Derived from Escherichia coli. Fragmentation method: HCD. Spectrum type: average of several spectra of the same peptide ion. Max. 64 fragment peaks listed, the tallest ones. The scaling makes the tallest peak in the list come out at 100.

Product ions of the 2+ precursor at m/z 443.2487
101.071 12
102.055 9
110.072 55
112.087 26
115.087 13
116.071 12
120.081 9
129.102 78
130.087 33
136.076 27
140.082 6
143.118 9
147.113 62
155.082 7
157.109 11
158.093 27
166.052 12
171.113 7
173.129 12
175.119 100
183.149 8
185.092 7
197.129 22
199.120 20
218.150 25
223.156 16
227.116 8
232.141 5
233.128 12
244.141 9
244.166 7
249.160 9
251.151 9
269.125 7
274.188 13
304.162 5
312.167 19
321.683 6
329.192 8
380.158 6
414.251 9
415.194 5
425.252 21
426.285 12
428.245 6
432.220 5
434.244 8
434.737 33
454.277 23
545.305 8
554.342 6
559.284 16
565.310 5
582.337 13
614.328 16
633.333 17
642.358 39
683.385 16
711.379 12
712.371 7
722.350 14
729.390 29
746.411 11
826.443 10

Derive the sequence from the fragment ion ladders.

Taking the precursor at m/z 443.2487 with its charge of 2+, we get a neutral mass of 884.483 Da.

Reading the y ions from the C-terminus, with water plus a proton (19.018) as the start:
y1 175.119: +156.101 = R
y2 304.162: +129.043 = E
y3 432.220: +128.058 = Q
y4 545.305: +113.085 = L/I
y5 642.358: +97.053 = P
y6 729.390: +87.032 = S
Step from the final y ion to the whole peptide (MH+): 156.10 = R

For the b series, read from the N-terminus and start from a proton (1.007):
b2 244.141: +243.134 = tentatively D + K, or R + S, order unknown
b4 454.277: +210.136 = tentatively L/I + P, order unknown
b5 582.337: +128.060 = Q
b6 711.379: +129.042 = E
Difference between MH+ less water and the last b ion: 156.10 = R

It matches RSPLQER, which is 884.483 Da by calculation. Telling L from I takes more than these masses.

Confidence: 0.99
Peak identities: 175.12 = y(1), 642.36 = y(5), 434.74 = parent-NH3 2+, 729.39 = y(6), 158.09 = y(1)-NH3, 112.09 = imm(R-NH3), 454.28 = b(4), 683.39 = a(6), 582.34 = b(5), 711.38 = b(6), 426.29 = a(4), 101.07 = imm(Q), 157.11 = y(1)-H2O, 244.14 = b(2), 102.06 = imm(E), 227.12 = b(2)-NH3, 545.31 = y(4), 434.24 = parent-H2O 2+, 712.37 = b(6) iso1, 321.68 = y(5) 2+, 554.34 = a(5), 415.19 = y(3)-NH3, 304.16 = y(2), 565.31 = b(5)-NH3, 432.22 = y(3)